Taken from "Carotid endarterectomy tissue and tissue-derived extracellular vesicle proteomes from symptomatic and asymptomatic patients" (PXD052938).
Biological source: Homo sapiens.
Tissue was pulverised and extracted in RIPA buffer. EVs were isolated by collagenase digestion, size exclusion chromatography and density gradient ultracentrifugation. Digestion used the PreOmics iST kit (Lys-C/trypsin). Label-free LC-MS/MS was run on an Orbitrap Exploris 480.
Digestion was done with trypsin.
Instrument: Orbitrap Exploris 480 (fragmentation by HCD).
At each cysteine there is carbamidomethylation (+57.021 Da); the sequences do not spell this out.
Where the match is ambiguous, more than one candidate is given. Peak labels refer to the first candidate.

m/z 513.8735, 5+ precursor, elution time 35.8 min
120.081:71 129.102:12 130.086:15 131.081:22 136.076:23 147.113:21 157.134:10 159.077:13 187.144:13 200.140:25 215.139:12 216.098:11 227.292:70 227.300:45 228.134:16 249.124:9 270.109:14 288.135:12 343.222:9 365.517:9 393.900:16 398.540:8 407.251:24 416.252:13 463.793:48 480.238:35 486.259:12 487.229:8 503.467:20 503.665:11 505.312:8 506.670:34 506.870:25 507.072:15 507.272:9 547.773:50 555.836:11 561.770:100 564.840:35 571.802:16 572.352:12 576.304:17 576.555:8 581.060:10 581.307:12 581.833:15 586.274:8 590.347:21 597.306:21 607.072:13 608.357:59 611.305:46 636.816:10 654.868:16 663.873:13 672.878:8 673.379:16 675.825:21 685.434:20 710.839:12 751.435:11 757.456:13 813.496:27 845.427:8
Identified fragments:
* 147.113 = y1 +K
* 416.252 = y4 +PAT
* 572.352 = y5 +R
* 685.434 = y6 +I
* 343.222 = y6^2
* 813.496 = y7 +Q
* 407.251 = y7^2
* 463.793 = y8^2 +L
* 564.840 = y10^2 +TT
* 608.357 = y11^2 +S
* 672.878 = y12^2 +E
* 228.134 = b2 +NL
* 845.427 = b7
* 480.238 = b9^2 +GG
* 561.770 = b10^2 +Y
* 611.305 = b11^2 +V
* 675.825 = b12^2 +E
* 129.102 = y1-18
* 130.086 = y1-17
* 505.312 = y9-18^2
* 555.836 = y10-18^2
* 663.873 = y12-18^2
* 200.140 = a2
* 187.144 = int(LT-28)
* 215.139 = int(LT)
* 136.076 = imm. Y
Sequences that fit:
1) NLEHLTHGGYVESTTLQIRPATK, 0.99
Formula: C112H181N33O36 | Intensity explained: 47% | Backbone bonds with an ion: 13 of 22 | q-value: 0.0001 | Species: Homo sapiens | Precursor neutral mass: 2564.331 Da | Residues the ladder does not order: N1-L2, E3-H7, P20-T22